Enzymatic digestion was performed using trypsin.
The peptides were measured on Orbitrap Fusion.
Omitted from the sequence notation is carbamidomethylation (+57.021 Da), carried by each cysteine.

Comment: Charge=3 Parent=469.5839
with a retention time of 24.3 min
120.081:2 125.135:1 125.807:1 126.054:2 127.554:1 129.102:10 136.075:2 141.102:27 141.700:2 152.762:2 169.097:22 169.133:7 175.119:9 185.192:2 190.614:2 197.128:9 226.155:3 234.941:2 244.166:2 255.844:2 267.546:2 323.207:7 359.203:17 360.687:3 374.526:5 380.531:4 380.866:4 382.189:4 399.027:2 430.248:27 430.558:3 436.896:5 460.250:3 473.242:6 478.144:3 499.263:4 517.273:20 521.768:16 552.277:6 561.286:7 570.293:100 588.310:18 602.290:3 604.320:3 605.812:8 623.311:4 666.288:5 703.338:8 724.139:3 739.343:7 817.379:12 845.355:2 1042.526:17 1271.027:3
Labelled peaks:
570.293 y11^2
141.102 PA-CO internal
169.097 PA internal
517.273 y5
588.310 y6
359.203 y3
1042.526 y10
521.768 y10^2
817.379 y8
197.128 b2
175.119 y1
605.812 y12^2
703.338 y7
169.133 a2
323.207 PPK internal
561.286 y11-H2O^2
473.242 y9^2
552.277 PPKND internal
380.866 y11^3 13C
380.531 y11^3
623.311 PPKNDA internal
499.263 y5-H2O
460.250 y4
226.155 PK internal
Candidates:
1) VPAPPKNDAGTPSR | 99%
Explained intensity: 75%
Residues whose order the peaks leave open: V1-P2, P12-S13